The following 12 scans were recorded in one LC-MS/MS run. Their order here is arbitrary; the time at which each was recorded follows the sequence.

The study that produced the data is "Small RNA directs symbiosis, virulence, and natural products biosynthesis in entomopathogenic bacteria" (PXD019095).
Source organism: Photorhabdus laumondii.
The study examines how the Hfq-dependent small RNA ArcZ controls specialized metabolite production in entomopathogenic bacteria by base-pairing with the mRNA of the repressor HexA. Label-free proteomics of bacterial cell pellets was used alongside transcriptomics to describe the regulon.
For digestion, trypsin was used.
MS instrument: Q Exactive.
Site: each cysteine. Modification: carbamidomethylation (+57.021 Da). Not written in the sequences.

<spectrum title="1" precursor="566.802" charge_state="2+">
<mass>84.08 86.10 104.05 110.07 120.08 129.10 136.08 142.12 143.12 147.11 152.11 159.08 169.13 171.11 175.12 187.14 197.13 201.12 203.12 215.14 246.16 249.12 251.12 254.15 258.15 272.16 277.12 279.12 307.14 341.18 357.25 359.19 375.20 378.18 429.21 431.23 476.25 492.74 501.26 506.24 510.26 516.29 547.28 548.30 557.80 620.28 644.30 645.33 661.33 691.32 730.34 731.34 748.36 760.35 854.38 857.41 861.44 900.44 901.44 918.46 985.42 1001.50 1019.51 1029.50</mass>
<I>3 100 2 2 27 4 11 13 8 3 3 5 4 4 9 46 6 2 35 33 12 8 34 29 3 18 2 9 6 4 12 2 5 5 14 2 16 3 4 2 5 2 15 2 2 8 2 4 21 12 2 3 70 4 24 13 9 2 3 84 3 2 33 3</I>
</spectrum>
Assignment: ITGLSNATEAR, secure
Matched peaks: 86.10: Imm-L/I, 143.12: int. GL-CO, 159.08: int. TG, 171.11: int. GL, 175.12: y1, 187.14: a2, 197.13: b2-H2O, 201.12: int. LS, 215.14: b2, 246.16: y2, 254.15: b3-H2O, 258.15: int. GLS, 272.16: b3, 359.19: int. TGLS, 375.20: y3, 476.25: y4, 501.26: y10-H2O^2+, 510.26: y10^2+, 547.28: y5, 557.80: parent-H2O^2+, 644.30: y6-NH3, 661.33: y6, 730.34: y7-H2O, 731.34: y7-NH3, 748.36: y7, 861.44: y8, 901.44: y9-NH3, 918.46: y9, 1001.50: y10-H2O, 1019.51: y10
Retention time: 19.9 min

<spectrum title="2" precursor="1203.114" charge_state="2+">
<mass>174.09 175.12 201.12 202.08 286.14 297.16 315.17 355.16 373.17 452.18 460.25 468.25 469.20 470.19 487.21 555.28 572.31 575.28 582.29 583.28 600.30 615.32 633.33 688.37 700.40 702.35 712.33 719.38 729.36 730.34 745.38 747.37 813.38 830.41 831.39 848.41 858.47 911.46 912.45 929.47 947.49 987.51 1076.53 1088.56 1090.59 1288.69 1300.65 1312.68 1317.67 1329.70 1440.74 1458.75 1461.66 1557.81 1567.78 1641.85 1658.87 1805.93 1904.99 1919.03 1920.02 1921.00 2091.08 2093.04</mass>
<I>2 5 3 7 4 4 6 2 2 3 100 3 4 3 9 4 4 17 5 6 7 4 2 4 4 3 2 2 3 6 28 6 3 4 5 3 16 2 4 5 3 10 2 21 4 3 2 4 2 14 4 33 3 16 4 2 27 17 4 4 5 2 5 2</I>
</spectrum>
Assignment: NSLGDLFTVEQLTELGIDPSTR, secure
Matched peaks: 174.09: a2, 175.12: y1, 201.12: int. SL, 202.08: b2, 286.14: int. LGD, 297.16: b3-H2O, 315.17: b3, 355.16: b4-NH3, 373.17: int. SLGD, 460.25: y4, 469.20: b5-H2O, 470.19: b5-NH3, 487.21: b5, 572.31: a6, 575.28: y5, 582.29: b6-H2O, 583.28: b6-NH3, 600.30: b6, 688.37: y6, 719.38: a7, 729.36: b7-H2O, 730.34: b7-NH3, 745.38: y7, 747.37: b7, 830.41: b8-H2O, 831.39: b8-NH3, 848.41: b8, 858.47: y8, 929.47: b9-H2O, 947.49: b9, 987.51: y9, 1076.53: b10, 1088.56: y10, 1300.65: b12-NH3, 1312.68: y12-NH3, 1317.67: b12, 1329.70: y12, 1440.74: y13-H2O, 1458.75: y13, 1557.81: y14, 1641.85: y15-NH3, 1658.87: y15, 1805.93: y16, 1919.03: y17, 1920.02: y17 isotope, 1921.00: y17 2nd isotope, 2091.08: y19
Retention time: 75.1 min

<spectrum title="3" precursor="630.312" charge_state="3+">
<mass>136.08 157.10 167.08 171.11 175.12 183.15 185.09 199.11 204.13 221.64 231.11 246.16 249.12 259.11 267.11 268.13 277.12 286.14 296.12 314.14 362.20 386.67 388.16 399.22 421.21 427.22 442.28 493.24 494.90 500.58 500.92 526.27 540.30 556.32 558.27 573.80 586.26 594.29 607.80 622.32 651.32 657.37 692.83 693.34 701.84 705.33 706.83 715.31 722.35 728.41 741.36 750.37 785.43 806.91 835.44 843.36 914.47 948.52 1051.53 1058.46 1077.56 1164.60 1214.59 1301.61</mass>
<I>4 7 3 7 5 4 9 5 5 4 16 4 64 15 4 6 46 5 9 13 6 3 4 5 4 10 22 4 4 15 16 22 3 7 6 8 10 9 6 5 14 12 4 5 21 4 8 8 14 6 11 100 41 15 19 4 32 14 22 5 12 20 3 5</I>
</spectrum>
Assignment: EFLPTSYHEGATNPVAR, secure
Matched peaks: 136.08: Imm-Y, 171.11: int. VA, 175.12: y1, 199.11: int. PT, 221.64: y4^2+, 246.16: y2, 249.12: a2, 259.11: b2-H2O, 267.11: int. HE, 268.13: int. PTS-H2O, 277.12: b2, 286.14: int. PTS, 388.16: int. SYH, 399.22: int. LPTS, 442.28: y4, 500.58: y14^3+, 500.92: y14^3+ isotope, 526.27: y10^2+, 556.32: y5, 586.26: int. PTSYH, 607.80: y11^2+, 651.32: y12^2+, 657.37: y6, 692.83: y13-H2O^2+, 693.34: y13-H2O^2+ isotope, 701.84: y13^2+, 715.31: int. PTSYHE, 728.41: y7, 741.36: y14-H2O^2+, 750.37: y14^2+, 785.43: y8, 806.91: y15^2+, 914.47: y9, 1051.53: y10, 1214.59: y11, 1301.61: y12
Retention time: 32.8 min

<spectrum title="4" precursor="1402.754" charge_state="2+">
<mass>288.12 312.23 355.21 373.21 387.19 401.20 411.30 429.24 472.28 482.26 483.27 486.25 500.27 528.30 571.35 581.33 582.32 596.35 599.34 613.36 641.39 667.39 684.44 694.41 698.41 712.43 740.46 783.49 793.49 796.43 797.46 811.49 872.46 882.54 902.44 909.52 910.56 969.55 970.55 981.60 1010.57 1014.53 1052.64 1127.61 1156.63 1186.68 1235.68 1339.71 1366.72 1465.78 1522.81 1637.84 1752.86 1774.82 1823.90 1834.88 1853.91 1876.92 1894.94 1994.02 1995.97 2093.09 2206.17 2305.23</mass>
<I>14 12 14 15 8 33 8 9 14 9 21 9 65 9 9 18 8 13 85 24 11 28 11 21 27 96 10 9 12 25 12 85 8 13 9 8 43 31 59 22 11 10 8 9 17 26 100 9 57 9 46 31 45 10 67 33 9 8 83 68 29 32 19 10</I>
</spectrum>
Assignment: ATDIVVLVVAADDGVMPQTIEAIQHAK, secure
Matched peaks: 288.12: b3, 312.23: int. IVV, 355.21: y3, 373.21: a4, 401.20: b4, 411.30: int. VVLV, 429.24: int. TDIV, 472.28: a5, 482.26: b5-H2O, 483.27: y4, 500.27: b5, 571.35: a6, 581.33: b6-H2O, 582.32: b6-H2O isotope, 596.35: y5, 599.34: b6, 667.39: y6, 684.44: a7, 694.41: b7-H2O, 712.43: b7, 793.49: b8-H2O, 796.43: y7, 811.49: b8, 909.52: y8, 910.56: b9, 981.60: b10, 1010.57: y9, 1052.64: b11, 1235.68: y11, 1339.71: b14, 1366.72: y12, 1465.78: y13, 1522.81: y14, 1637.84: y15, 1752.86: y16, 1823.90: y17, 1876.92: y18-H2O, 1894.94: y18, 1994.02: y19, 2093.09: y20, 2206.17: y21, 2305.23: y22
Retention time: 74.7 min

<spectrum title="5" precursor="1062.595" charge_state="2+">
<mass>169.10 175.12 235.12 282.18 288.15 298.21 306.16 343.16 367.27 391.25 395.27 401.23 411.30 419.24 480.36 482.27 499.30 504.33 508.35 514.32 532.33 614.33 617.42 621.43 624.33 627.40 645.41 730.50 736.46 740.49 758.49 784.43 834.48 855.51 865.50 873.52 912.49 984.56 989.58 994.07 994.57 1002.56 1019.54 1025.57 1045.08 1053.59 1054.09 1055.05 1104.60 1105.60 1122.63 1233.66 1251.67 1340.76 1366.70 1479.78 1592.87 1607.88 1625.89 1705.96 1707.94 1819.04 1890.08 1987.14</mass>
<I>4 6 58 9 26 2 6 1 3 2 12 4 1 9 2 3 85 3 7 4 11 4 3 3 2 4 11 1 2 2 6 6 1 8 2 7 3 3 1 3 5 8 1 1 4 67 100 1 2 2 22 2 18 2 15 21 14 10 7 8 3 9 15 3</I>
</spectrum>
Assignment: HPALLILDEPLQGLDPLNR, secure
Matched peaks: 169.10: int. PA, 175.12: y1, 235.12: b2, 282.18: int. PAL, 288.15: b3-H2O, 298.21: int. ALL, 306.16: b3, 391.25: a4, 395.27: int. PALL, 401.23: b4-H2O, 411.30: int. ALLI, 419.24: b4, 482.27: y4-NH3, 499.30: y4, 504.33: a5, 508.35: int. PALLI, 514.32: b5-H2O, 532.33: b5, 614.33: y5, 617.42: a6, 621.43: int. PALLIL, 624.33: int. PLQGLD, 627.40: b6-H2O, 645.41: b6, 730.50: a7, 740.49: b7-H2O, 758.49: b7, 784.43: y7, 855.51: b8-H2O, 873.52: b8, 912.49: y8, 984.56: b9-H2O, 994.07: y18^2+, 994.57: y18^2+ isotope, 1002.56: b9, 1025.57: y9, 1053.59: parent-H2O^2+, 1054.09: parent-NH3^2+, 1105.60: y10-NH3, 1122.63: y10, 1233.66: y11-H2O, 1251.67: y11, 1340.76: b12, 1366.70: y12, 1479.78: y13, 1592.87: y14, 1607.88: b15-H2O, 1625.89: b15, 1705.96: y15, 1819.04: y16, 1890.08: y17, 1987.14: y18
Retention time: 70.3 min

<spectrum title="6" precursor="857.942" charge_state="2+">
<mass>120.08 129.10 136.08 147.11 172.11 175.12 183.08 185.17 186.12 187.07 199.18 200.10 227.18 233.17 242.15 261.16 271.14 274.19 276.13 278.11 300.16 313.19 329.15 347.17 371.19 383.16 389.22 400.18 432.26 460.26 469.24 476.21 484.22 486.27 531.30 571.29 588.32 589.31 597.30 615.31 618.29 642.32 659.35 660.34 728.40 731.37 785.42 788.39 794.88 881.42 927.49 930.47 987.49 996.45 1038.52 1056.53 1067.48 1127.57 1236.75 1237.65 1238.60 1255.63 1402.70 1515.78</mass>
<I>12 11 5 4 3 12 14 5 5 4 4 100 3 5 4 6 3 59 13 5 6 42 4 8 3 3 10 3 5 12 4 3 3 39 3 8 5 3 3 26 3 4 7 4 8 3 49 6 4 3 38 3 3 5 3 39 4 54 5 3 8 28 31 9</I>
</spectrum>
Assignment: AQIFQAEAAGIEPDVR, secure
Matched peaks: 120.08: Imm-F, 172.11: a2, 175.12: y1, 183.08: b2-NH3, 200.10: b2, 233.17: int. IF-CO, 242.15: int. QI, 261.16: int. IF, 274.19: y2, 276.13: int. FQ, 300.16: int. GIE, 313.19: b3, 329.15: int. QAE, 347.17: int. FQA, 371.19: int. AGIE, 389.22: y3, 400.18: int. QAEA, 432.26: a4, 460.26: b4, 469.24: y4-NH3, 476.21: int. FQAE, 486.27: y4, 571.29: b5-NH3, 588.32: b5, 597.30: y5-H2O, 615.31: y5, 642.32: b6-NH3, 659.35: b6, 728.40: y6, 785.42: y7, 788.39: b7, 927.49: y9, 930.47: b9, 987.49: b10, 1038.52: y10-H2O, 1056.53: y10, 1127.57: y11, 1238.60: y12-NH3, 1255.63: y12, 1402.70: y13, 1515.78: y14
Retention time: 44.8 min

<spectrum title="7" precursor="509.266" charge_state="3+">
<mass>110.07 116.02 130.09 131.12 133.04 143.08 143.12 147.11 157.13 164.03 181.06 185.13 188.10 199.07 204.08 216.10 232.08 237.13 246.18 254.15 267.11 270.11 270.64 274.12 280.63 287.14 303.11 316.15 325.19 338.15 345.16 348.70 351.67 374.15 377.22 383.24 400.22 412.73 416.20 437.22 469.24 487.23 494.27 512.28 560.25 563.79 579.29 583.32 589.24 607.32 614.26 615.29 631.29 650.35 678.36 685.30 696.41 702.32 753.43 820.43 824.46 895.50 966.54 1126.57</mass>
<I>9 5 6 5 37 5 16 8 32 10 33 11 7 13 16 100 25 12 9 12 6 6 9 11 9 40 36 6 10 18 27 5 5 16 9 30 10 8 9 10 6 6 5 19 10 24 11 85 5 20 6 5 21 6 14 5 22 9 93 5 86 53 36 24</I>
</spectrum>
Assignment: SQAICAAAGIAEHVK, secure
Matched peaks: 110.07: Imm-H, 130.09: y1-NH3, 133.04: Imm-C(cam), 143.08: int. AA, 147.11: y1, 157.13: int. AI-CO, 185.13: int. AI, 188.10: a2, 199.07: b2-NH3, 204.08: int. CA-CO, 216.10: b2, 232.08: int. CA, 237.13: int. HV, 246.18: y2, 267.11: int. EH, 270.11: b3-NH3, 274.12: int. IC, 287.14: b3, 303.11: int. CAA, 338.15: int. AEH, 345.16: int. AIC, 348.70: y6^2+, 374.15: int. CAAA, 377.22: y7^2+, 383.24: y3, 400.22: b4, 412.73: y8^2+, 416.20: int. AICA, 437.22: int. AEHV, 494.27: y4-H2O, 512.28: y4, 560.25: b5, 563.79: y11^2+, 583.32: y5, 614.26: b6-NH3, 631.29: b6, 685.30: b7-NH3, 696.41: y6, 702.32: b7, 753.43: y7, 824.46: y8, 895.50: y9, 966.54: y10, 1126.57: y11
Retention time: 31.5 min

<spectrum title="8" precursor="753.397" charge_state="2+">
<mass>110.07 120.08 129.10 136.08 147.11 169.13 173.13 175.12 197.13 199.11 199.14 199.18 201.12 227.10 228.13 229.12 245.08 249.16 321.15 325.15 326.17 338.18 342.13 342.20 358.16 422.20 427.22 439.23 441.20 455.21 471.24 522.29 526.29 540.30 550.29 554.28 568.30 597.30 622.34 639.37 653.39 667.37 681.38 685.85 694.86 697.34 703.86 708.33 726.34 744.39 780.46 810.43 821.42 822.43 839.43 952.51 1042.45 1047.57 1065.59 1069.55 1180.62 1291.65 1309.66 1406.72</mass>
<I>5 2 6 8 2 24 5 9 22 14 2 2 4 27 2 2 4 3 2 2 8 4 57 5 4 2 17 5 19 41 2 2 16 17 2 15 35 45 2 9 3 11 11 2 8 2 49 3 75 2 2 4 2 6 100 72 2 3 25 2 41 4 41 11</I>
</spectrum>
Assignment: VPEDLLIEGTTYR, secure
Matched peaks: 136.08: Imm-Y, 169.13: a2, 175.12: y1, 197.13: b2, 199.11: int. PE-CO, 201.12: int. DL-CO, 227.10: int. PE, 229.12: int. DL, 245.08: int. ED, 321.15: y2-NH3, 326.17: b3, 338.18: y2, 342.13: int. PED, 342.20: int. DLL, 358.16: int. EDL, 422.20: y3-NH3, 439.23: y3, 441.20: b4, 455.21: int. PEDL, 471.24: int. EDLL, 526.29: a5, 554.28: b5, 568.30: int. PEDLL, 597.30: y5, 639.37: a6, 667.37: b6, 681.38: int. PEDLLI, 694.86: y12-H2O^2+, 703.86: y12^2+, 708.33: y6-H2O, 726.34: y6, 744.39: parent-H2O^2+, 780.46: b7, 821.42: y7-H2O, 839.43: y7, 952.51: y8, 1065.59: y9, 1180.62: y10, 1291.65: y11-H2O, 1309.66: y11, 1406.72: y12
Retention time: 46.4 min

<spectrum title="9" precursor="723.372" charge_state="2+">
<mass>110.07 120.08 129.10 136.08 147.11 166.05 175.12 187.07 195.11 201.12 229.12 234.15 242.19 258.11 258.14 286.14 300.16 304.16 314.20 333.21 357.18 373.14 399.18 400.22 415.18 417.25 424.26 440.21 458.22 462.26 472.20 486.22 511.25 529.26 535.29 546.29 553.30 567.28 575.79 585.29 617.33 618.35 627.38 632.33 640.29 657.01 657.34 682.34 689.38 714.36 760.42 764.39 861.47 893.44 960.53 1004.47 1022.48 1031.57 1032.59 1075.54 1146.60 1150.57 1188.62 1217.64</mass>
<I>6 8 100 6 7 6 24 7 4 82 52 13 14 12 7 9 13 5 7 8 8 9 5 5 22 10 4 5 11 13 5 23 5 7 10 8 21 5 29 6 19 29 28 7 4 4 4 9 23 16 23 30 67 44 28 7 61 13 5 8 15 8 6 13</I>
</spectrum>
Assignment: (-17.03)-QALKEEFAEIER, probable
Matched peaks: 120.08: Imm-F, 175.12: y1, 304.16: y2, 400.22: y3-NH3, 417.25: y3, 424.26: b4, 529.26: y4-NH3, 535.29: b5-H2O, 546.29: y4, 553.30: b5, 567.28: y9-NH3^2+, 575.79: y9^2+, 617.33: y5, 632.33: y10^2+, 682.34: b6, 714.36: parent-H2O^2+, 764.39: y6, 893.44: y7, 1004.47: y8-H2O, 1022.48: y8, 1150.57: y9
Looks chimeric with: DIADAVTAAGVEVSK [z=2] - 147.11: y1, 229.12: b2, 234.15: y2, 300.16: b3, 333.21: y3, 415.18: b4, 462.26: y4, 486.22: b5, 585.29: b6, 618.35: y6, 689.38: y7, 760.42: y8, 861.47: y9, 960.53: y10, 1031.57: y11, 1146.60: y12, 1217.64: y13
Retention time: 46.6 min

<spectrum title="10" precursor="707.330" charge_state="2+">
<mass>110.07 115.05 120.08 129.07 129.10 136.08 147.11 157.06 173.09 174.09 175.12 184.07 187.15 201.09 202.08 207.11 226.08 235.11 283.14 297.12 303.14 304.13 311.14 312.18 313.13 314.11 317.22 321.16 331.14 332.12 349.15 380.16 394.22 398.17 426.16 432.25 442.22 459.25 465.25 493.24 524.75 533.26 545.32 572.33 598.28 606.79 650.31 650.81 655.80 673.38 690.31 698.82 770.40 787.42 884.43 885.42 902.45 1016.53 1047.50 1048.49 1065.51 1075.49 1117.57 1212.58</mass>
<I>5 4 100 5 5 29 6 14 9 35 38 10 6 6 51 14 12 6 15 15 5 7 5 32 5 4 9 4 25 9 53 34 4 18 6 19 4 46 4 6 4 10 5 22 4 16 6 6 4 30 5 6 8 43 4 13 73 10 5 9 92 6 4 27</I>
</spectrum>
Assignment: NSFYDNTIFHR, secure
Matched peaks: 110.07: Imm-H, 120.08: Imm-F, 136.08: Imm-Y, 174.09: a2, 175.12: y1, 184.07: b2-H2O, 202.08: b2, 207.11: int. SF-CO, 235.11: int. SF, 283.14: int. FY-CO, 311.14: int. FY, 312.18: y2, 321.16: a3, 331.14: b3-H2O, 349.15: b3, 380.16: int. SFY-H2O, 394.22: y6^2+, 398.17: int. SFY, 426.16: int. FYD, 442.22: y3-NH3, 459.25: y3, 524.75: y8-NH3^2+, 533.26: y8^2+, 572.33: y4, 598.28: y9-NH3^2+, 606.79: y9^2+, 650.31: y10^2+, 650.81: y10^2+ isotope, 673.38: y5, 698.82: parent-NH3^2+, 770.40: y6-NH3, 787.42: y6, 884.43: y7-H2O, 885.42: y7-NH3, 902.45: y7, 1047.50: y8-H2O, 1048.49: y8-NH3, 1065.51: y8, 1212.58: y9
Retention time: 37.3 min

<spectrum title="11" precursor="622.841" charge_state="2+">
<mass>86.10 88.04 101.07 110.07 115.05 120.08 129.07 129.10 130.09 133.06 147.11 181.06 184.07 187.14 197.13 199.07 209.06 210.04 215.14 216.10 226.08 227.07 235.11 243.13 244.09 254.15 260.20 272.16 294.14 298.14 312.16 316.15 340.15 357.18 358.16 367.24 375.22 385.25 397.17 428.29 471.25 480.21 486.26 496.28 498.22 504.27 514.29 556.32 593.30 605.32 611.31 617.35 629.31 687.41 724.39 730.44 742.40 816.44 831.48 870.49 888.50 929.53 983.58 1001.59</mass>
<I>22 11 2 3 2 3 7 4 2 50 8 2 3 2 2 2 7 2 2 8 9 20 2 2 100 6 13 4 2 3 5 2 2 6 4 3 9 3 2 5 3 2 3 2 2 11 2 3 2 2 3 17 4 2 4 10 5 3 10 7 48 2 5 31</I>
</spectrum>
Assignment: DQLGTILEDLK, secure
Matched peaks: 86.10: Imm-L/I, 88.04: a1, 101.07: Imm-Q, 129.10: y1-H2O, 130.09: y1-NH3, 147.11: y1, 187.14: int. TI-CO, 197.13: int. TI-H2O, 215.14: int. TI, 216.10: a2, 226.08: b2-H2O, 227.07: b2-NH3, 243.13: int. LE, 244.09: b2, 254.15: int. LGT-H2O, 260.20: y2, 272.16: int. LGT, 340.15: b3-NH3, 357.18: b3, 358.16: int. LED, 375.22: y3, 385.25: int. LGTI, 397.17: b4-NH3, 471.25: int. ILED, 486.26: y4-H2O, 498.22: b5-NH3, 504.27: y4, 556.32: y10-H2O^2+, 611.31: b6-NH3, 617.35: y5, 724.39: b7-NH3, 730.44: y6, 831.48: y7, 888.50: y8, 983.58: y9-H2O, 1001.59: y9
Looks chimeric with: DSILEAIDAGIK [z=2] - 316.15: b3, 629.31: b6, 687.41: y7, 742.40: b7, 816.44: y8, 929.53: y9
Retention time: 63.2 min

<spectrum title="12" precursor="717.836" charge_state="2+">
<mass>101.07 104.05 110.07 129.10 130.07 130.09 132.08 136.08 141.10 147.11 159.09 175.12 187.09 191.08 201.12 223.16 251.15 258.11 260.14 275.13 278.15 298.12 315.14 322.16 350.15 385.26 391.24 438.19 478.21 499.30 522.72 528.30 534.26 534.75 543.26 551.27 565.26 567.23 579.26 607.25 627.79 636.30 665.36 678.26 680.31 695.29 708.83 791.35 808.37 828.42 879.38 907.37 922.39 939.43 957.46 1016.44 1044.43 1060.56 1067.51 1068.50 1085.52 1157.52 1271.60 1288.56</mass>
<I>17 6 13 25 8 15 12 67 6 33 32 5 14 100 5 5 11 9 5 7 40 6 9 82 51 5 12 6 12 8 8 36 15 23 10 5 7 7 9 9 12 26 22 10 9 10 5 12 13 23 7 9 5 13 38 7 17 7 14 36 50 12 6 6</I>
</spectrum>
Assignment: YWQEYHHIMK, secure
Matched peaks: 101.07: Imm-Q, 104.05: Imm-M, 110.07: Imm-H, 129.10: y1-H2O, 130.09: y1-NH3, 136.08: Imm-Y, 147.11: y1, 159.09: Imm-W, 223.16: int. HI-CO, 251.15: int. HI, 258.11: int. QE, 260.14: y2-H2O, 275.13: int. HH, 278.15: y2, 315.14: int. WQ, 322.16: a2, 350.15: b2, 391.24: y3, 438.19: int. YHH, 478.21: b3, 522.72: b7^2+, 528.30: y4, 534.26: y8-H2O^2+, 534.75: y8-NH3^2+, 543.26: y8^2+, 551.27: int. YHHI, 567.23: int. EYHH, 579.26: b8^2+, 607.25: b4, 627.79: y9-NH3^2+, 636.30: y9^2+, 665.36: y5, 708.83: parent-H2O^2+, 828.42: y6, 879.38: a6, 907.37: b6, 957.46: y7, 1016.44: a7, 1044.43: b7, 1067.51: y8-H2O, 1068.50: y8-NH3, 1085.52: y8, 1157.52: b8, 1271.60: y9, 1288.56: b9
Retention time: 22.0 min